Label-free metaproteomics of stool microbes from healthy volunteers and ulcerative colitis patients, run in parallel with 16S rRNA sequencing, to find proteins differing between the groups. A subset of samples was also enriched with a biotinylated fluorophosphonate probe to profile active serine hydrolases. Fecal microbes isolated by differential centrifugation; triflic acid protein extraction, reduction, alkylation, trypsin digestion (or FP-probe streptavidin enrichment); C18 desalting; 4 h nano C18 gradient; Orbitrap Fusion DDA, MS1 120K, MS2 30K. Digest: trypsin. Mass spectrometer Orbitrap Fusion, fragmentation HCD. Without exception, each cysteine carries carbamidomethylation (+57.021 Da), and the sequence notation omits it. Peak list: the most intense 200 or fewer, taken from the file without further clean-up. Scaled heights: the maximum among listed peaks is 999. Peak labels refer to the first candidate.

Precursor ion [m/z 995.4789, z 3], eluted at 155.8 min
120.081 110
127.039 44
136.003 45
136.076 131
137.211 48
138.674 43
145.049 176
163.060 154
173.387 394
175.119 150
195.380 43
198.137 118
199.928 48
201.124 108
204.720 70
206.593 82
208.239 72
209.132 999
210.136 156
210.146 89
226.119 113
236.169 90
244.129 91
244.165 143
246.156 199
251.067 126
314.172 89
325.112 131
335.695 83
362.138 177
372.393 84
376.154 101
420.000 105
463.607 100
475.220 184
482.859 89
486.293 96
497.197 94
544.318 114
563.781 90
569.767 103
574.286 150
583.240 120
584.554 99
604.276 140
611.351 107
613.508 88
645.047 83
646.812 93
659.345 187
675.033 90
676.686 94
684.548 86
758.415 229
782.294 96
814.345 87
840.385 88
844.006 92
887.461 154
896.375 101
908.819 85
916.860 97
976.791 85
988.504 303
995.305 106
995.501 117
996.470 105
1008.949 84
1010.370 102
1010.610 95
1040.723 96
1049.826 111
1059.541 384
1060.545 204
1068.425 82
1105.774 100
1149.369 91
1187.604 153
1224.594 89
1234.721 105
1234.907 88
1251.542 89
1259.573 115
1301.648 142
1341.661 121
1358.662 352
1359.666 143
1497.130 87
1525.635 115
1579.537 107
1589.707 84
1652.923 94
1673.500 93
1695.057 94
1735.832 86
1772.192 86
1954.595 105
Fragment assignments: 175.119: y1+, 226.119: int AAT-H2O, 244.129: int AAT, 246.156: y2+, 362.138: b3+, 376.154: int DM[Oxidation]I, 475.220: b4+, 544.318: y5+, 574.286: b5+, 659.345: y6+, 758.415: y7+, 887.461: y8+, 988.504: y9+, 1059.541: y10+, 1060.545: y10+ 13C, 1187.604: y12+, 1301.648: y14+, 1358.662: y15+, 1359.666: y15+ 13C
First choice: VDM[Oxidation]IVEGNNPAIDELGGGGAATEVDQAVAR
Match confidence: 0.90
Other contenders: none found
Mods: oxidation on M3; Chemical formula: C123H202N36O48S; Theoretical neutral mass: 2983.4193 Da; Backbone bonds with an ion: 14 of 29; Residues the ladder does not order: V1-M3, E6-L15, G19-A20, Q26-V28